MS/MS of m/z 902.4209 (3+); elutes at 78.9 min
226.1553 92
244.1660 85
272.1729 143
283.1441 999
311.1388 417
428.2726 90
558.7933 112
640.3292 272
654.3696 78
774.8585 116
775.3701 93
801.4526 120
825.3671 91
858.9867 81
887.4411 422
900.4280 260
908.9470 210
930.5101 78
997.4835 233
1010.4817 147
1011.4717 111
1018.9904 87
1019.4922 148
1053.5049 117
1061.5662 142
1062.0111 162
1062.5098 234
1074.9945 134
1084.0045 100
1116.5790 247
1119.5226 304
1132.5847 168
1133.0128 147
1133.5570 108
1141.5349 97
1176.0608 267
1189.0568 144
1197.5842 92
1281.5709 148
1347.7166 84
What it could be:
* FYLDE[Carboxy]GYPKWMDVSEFPERPR (prob. 0.55)
* something else (prob. 0.45)
Interpreted peaks:
226.1553,int PK
272.1729,y2
283.1441,a2
311.1388,b2
428.2726,y3
558.7933,y9 2+
654.3696,y5
887.4411,y14 2+
997.4835,y16 2+
1074.9945,y17-H2O 2+
1084.0045,y17 2+
1116.5790,y9
1189.0568,y19-H2O 2+

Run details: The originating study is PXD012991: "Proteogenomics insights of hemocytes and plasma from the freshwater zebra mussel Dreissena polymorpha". The material is from Dreissena polymorpha. The digesting enzyme was trypsin. Mass spectrometer: Q Exactive.